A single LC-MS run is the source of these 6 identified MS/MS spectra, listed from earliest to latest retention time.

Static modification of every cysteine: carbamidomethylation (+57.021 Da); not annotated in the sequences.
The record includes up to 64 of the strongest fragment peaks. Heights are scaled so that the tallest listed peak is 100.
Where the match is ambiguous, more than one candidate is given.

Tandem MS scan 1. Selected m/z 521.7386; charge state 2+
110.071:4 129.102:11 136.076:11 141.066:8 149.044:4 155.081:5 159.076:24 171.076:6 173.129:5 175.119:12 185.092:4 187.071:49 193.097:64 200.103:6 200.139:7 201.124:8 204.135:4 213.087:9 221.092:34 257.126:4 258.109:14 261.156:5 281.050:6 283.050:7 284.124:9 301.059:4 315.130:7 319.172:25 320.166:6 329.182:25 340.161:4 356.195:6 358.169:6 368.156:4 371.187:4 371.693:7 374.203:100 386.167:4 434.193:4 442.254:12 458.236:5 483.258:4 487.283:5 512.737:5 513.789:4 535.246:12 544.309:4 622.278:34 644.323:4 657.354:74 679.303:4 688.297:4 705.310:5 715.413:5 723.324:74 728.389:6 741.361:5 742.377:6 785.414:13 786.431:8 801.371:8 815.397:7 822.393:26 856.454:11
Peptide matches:
1. GYVTSTDGSR - 90%
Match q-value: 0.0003
Annotated peaks: y7 (723.324) | a2 (193.097) | y6 (622.278) | b2 (221.092) | y8 (822.393) | y3 (319.172) | y5 (535.246) | y1 (175.119) | Y immonium (136.076) | y7-H2O (705.310) | precursor-H2O 2+ (512.737)

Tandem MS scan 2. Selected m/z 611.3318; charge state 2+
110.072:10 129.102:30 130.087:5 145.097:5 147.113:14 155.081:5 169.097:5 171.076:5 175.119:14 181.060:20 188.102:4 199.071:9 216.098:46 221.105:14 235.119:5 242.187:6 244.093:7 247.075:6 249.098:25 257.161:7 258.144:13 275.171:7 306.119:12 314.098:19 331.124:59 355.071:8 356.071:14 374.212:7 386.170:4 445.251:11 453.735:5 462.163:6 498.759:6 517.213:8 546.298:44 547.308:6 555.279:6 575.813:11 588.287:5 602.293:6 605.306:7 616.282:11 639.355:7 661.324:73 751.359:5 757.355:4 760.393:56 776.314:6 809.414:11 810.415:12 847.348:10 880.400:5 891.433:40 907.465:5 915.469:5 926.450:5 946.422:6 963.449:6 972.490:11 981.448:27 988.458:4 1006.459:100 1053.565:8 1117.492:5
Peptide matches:
1. APGTEAAHVQLK - 85%
2. APGTEAAHVLQK - 5%
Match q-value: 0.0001
Annotated peaks under the best match: y1-H2O (129.102) | y1 (147.113) | y11 2+ (575.813) | H immonium (110.072) | y10 (1053.565) | y2-H2O (242.187) | b2 (169.097) | y1-NH3 (130.087)
Probably co-isolated: SQDMVDTAAQR/2 at m/z 611.28, with y1 (175.119) | b2 (216.098) | b3 (331.124) | y3 (374.212) | y4 (445.251) | b4 (462.163) | y5 (546.298) | y6 (661.324) | y7 (760.393) | y8 (891.433) | y9 (1006.459)

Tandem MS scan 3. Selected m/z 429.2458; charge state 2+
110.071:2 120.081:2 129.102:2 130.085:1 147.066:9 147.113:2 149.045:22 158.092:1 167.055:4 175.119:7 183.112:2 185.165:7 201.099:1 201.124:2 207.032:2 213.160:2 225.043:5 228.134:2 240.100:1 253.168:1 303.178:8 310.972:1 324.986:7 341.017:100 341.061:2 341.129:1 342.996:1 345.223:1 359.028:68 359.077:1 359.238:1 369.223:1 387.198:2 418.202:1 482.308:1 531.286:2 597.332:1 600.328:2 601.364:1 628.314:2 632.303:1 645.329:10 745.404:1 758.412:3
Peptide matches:
1. VLNIDQR - 90%
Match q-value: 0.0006
Annotated peaks: y5 (645.329) | y2 (303.178) | a2 (185.165) | y1 (175.119) | y6 (758.412) | y4 (531.286) | b2 (213.160) | y3 (418.202) | y1-NH3 (158.092)

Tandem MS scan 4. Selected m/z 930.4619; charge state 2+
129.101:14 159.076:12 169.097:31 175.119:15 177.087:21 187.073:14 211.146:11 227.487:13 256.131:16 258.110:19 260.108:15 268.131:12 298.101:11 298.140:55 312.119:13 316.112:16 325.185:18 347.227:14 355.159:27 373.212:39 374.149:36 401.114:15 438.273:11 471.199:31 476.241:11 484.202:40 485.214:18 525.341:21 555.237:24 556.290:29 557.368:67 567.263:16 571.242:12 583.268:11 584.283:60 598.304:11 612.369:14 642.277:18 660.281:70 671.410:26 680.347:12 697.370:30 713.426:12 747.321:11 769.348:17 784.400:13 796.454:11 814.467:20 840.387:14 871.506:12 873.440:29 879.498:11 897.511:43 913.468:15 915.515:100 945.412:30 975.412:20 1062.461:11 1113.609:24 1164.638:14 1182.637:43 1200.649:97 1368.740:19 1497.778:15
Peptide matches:
1. KPVTVSTTTPTSPAEGEAS - 99%
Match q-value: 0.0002
Annotated peaks: b9 (915.515) | b12 (1200.649) | y7 (660.281) | internal PAE (298.140) | b9-H2O (897.511) | b12-H2O (1182.637) | internal PAEGE (484.202) | y10 (945.412) | internal PAEG (355.159) | internal PAEGEA (555.237) | b11 (1113.609) | b5 (525.341) | y2 (177.087) | b8 (814.467) | b14 (1368.740) | internal AEG (258.110) | y7-H2O (642.277) | internal EGE (316.112) | internal SPA (256.131) | b15 (1497.778) | b6 (612.369) | b7 (713.426) | y2-H2O (159.076) | y8 (747.321) | b8-H2O (796.454) | internal EGE-H2O (298.101) | internal PTSPAE (583.268)

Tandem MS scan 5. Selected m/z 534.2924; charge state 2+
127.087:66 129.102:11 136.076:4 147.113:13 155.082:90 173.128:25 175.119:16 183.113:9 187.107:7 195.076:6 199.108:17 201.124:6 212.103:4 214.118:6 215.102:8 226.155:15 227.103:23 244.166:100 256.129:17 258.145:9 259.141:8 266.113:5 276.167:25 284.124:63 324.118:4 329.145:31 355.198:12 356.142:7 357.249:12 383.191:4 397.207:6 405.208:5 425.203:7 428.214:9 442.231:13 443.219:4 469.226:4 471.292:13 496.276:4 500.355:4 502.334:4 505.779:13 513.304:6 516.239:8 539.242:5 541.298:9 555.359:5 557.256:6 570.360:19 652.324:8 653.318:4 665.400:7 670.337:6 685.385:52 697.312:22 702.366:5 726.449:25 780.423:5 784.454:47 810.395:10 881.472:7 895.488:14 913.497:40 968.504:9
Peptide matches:
1. VSTDYLLTR - 90%
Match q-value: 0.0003
Annotated peaks: y2 (276.167) | y1 (175.119) | y8 (968.504) | y2-NH3 (259.141) | b2 (187.107) | y5 (665.400) | y7 (881.472) | y6 (780.423) | Y immonium (136.076) | y4 (502.334)

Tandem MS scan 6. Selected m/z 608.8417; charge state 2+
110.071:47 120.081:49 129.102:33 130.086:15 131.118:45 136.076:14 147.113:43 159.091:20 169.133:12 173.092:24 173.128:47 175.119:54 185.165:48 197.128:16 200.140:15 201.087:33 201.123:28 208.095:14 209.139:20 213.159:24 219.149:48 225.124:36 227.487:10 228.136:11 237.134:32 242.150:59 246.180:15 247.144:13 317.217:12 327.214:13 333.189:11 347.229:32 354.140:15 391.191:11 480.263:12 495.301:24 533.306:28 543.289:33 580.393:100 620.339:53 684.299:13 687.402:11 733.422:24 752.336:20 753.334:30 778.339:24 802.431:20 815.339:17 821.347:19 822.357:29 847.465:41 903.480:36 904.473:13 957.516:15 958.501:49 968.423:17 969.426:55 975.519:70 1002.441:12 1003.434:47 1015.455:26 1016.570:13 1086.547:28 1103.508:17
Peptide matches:
1. LQQNLSWTVK - 99%
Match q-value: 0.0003
Annotated peaks: y8 (975.519) | b2 (242.150) | y5 (620.339) | y8-NH3 (958.501) | y1 (147.113) | y7 (847.465) | b2-NH3 (225.124) | y9-H2O 2+ (543.289) | y1-H2O (129.102) | y3 (347.229) | y4 (533.306) | y9-NH3 (1086.547) | y6 (733.422) | W immonium (159.091) | y1-NH3 (130.086) | y2 (246.180) | y8-H2O (957.516)
Probably co-isolated: AEITDAEGLGLK/2 at m/z 608.82, with b2 (201.087) | y3 (317.217) | y7 (687.402) | y8 (802.431) | y9 (903.480)

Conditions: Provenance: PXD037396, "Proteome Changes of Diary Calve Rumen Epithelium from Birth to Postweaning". Sample from Bos taurus. The study follows how the rumen epithelium of dairy calves changes in protein make-up from birth to after weaning. Male Holstein calves were sampled at day 0, 30, 60 and 90 of age, five per age. Their rumen epithelium was profiled by label-free shotgun proteomics. Conditions of this sample: strain: Holstein; material: rumen epithelium. Protein cleavage by trypsin. The peptide ions were fragmented by HCD; the mass spectrometer was Q Exactive HF.